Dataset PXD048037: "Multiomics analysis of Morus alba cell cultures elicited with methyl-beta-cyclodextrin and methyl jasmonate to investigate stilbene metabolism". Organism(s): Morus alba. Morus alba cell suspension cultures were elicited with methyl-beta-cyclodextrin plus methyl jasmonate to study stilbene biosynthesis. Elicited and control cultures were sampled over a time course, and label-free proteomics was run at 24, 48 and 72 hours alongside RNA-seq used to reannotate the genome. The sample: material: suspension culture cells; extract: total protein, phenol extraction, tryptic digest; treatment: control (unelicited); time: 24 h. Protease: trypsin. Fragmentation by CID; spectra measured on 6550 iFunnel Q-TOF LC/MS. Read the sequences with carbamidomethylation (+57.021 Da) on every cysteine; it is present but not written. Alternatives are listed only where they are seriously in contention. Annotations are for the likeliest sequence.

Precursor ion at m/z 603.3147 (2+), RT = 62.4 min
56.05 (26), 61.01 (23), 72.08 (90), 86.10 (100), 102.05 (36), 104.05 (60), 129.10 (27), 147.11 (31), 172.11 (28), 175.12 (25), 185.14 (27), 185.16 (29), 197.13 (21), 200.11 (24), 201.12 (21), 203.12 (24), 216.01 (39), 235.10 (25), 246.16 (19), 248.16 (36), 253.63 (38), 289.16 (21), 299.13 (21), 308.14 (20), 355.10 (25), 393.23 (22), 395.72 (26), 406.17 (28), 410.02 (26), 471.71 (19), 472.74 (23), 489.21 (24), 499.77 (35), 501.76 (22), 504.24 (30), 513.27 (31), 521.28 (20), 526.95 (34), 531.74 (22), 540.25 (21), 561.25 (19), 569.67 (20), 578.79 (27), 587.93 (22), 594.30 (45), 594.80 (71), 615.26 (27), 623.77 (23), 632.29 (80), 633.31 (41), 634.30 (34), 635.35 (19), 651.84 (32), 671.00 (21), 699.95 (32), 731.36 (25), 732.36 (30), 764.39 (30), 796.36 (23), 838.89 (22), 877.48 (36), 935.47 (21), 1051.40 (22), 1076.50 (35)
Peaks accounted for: y1 +R (175.12), y2 +A (246.16), y3 +F (393.23), y5 +EI (635.35), y6 +E (764.39), y7 +L (877.48), b2 +QA (200.11), a2 (172.11), parent-H2O++ (594.30), parent-NH3++ (594.80), L/I immonium (86.10)
Best match: QAELEEIFAR
P(correct): 99%
Runners-up: none close
PTMs: none | Precursor error: +5.0 ppm | Cleavages seen: 7 of 9 | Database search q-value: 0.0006 | Neutral mass: 1204.615 Da